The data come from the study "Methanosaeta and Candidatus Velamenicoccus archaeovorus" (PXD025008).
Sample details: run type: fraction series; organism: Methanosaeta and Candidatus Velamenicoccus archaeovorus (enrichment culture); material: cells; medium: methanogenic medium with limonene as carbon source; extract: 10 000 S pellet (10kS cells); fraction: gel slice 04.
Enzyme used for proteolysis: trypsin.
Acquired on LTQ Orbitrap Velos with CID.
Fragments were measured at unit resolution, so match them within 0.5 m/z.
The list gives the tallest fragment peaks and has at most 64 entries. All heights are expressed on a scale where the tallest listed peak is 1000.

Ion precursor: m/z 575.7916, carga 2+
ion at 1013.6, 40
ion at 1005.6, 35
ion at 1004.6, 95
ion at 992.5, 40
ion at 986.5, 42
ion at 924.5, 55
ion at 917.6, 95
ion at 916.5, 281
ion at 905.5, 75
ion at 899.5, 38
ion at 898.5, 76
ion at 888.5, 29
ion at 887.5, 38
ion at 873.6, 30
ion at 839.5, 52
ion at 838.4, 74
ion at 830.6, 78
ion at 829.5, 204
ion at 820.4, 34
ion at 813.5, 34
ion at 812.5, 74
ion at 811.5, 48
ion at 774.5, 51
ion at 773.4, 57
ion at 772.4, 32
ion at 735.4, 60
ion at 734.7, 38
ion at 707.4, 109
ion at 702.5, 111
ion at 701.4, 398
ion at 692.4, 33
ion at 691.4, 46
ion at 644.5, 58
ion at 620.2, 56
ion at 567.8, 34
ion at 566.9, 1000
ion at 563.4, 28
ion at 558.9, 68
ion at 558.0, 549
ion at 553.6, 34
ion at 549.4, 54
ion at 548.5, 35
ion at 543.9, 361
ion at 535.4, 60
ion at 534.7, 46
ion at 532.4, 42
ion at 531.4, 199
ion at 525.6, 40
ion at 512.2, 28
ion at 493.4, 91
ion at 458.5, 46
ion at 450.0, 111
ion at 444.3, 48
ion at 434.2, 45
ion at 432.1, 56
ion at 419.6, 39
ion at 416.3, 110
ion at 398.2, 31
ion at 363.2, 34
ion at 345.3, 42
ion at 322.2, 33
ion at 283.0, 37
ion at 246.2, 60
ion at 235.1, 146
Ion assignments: 246.2 [y2], 345.3 [y3], 416.3 [y4], 531.4 [y5], 644.5 [y6], 701.4 [y7], 829.5 [y8], 916.5 [y9], 235.1 [b2], 322.2 [b3], 735.4 [b7], 905.5 [b9], 1004.6 [b10], 811.5 [y8-18], 812.5 [y8-17], 898.5 [y9-18], 493.4 [y10-18^2+], 432.1 [b4-18], 887.5 [b9-18], 707.4 [a7], 450.0 [b4 or y9-18^2+], 566.9 [precursor-18^2+], 532.4 [y5 M+1], 702.5 [y7 M+1], 813.5 [y8-17 M+1], 830.6 [y8 M+1], 917.6 [y9 M+1], 1005.6 [b10 M+1]
Best candidate: M(+15.99)SSQGLDAVVK
Chance of being right: 99%
Modifications: oxidation on M1
Explained intensity: 61%
Cleavages seen: 9 of 10
Measured neutral mass: 1149.569 Da